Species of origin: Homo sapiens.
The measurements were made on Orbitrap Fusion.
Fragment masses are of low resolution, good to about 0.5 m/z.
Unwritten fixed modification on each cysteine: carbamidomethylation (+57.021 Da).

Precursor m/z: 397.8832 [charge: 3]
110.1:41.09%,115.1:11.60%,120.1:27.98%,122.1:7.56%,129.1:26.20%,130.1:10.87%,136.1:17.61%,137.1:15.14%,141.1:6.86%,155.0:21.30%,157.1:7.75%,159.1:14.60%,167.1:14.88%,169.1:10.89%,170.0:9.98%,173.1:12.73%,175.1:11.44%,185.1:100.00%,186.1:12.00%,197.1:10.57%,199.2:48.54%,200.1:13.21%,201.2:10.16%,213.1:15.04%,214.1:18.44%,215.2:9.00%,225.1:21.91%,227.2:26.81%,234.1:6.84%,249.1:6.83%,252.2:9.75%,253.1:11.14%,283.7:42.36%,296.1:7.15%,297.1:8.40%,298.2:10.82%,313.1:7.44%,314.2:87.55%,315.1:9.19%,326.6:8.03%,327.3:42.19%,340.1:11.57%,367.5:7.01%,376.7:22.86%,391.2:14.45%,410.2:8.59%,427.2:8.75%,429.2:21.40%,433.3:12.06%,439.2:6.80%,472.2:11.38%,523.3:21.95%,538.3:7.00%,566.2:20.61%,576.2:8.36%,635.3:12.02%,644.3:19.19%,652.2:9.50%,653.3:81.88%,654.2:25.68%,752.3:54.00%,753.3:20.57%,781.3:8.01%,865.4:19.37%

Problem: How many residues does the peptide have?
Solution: 11 residues.

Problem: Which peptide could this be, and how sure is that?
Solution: GGVILVSHDER(+10) (99%)

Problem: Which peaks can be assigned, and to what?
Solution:
  110.1 immonium H
  115.1 b2+
  167.1 y1-H2O+
  185.1 y1+
  214.1 b3+
  283.7 y4++
  296.1 y2-H2O+
  297.1 y2-NH3+
  314.2 y2+
  327.3 y5++
  376.7 y6++
  429.2 y3+
  433.3 y7++
  566.2 y4+
  653.3 y5+
  654.2 y5+ M+1
  752.3 y6+
  753.3 y6+ M+1
  865.4 y7+

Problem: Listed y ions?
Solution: y1, y2, y3, y4, y5, y6 and y7.

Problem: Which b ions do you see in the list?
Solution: b2 and b3.